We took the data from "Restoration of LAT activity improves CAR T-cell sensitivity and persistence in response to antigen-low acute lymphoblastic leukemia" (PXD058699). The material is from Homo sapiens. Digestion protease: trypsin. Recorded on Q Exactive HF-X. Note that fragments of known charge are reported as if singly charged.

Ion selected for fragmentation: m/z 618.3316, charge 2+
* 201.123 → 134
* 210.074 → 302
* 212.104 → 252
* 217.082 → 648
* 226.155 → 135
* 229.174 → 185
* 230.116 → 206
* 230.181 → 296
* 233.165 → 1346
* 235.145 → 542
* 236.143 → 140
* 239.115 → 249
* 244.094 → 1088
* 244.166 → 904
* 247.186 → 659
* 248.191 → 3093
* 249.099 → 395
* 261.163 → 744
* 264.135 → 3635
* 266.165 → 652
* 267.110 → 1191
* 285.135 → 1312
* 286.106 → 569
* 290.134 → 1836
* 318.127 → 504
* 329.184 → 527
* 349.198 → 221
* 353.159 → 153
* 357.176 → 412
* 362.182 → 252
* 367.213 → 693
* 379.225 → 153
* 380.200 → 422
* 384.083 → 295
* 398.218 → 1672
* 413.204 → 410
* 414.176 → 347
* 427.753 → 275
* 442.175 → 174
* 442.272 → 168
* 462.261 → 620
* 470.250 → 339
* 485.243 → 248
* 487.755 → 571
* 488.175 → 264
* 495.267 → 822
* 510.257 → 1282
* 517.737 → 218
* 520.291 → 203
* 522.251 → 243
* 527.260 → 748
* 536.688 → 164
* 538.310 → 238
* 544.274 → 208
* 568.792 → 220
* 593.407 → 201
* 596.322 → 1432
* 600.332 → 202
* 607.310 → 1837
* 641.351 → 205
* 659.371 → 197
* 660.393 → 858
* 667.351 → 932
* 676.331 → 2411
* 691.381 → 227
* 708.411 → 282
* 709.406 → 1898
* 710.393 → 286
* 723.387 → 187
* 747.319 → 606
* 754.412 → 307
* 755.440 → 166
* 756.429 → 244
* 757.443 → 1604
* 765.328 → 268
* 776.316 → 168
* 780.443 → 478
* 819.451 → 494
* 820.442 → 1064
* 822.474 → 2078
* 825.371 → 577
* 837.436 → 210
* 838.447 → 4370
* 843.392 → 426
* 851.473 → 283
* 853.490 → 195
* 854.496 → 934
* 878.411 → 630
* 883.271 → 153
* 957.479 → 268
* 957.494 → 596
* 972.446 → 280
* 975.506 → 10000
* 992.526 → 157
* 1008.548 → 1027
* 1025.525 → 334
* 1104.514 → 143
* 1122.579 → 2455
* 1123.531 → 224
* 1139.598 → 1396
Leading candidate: IFHELTQTDK[Label:2H(4)] (99%)
Modified residues: a SILAC label on K10
Calculated mass: 1234.6496 Da
Precursor mass error: -0.7 ppm
Intensity explained: 38%
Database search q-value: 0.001
Source protein: C-1-tetrahydrofolate synthase, cytoplasmic (MTHFD1, P11586)
Position in protein: 464-473
Organism: Homo sapiens
Measured neutral mass: 1234.649 Da
Order taken from the database: D9-K10
What each peak is: a2 at 233.165, b2 at 261.163, y2 at 266.165, y3-H2O at 349.198, y3 at 367.213, b3 at 398.218, internal FHE at 414.176, y4 at 495.267, b4 at 527.260, y5 at 596.322, y6-H2O at 691.381, y6 at 709.406, b6-H2O at 723.387, y7-H2O at 820.442, y7 at 838.447, y8-H2O at 957.494, y8 at 975.506, y9 at 1122.579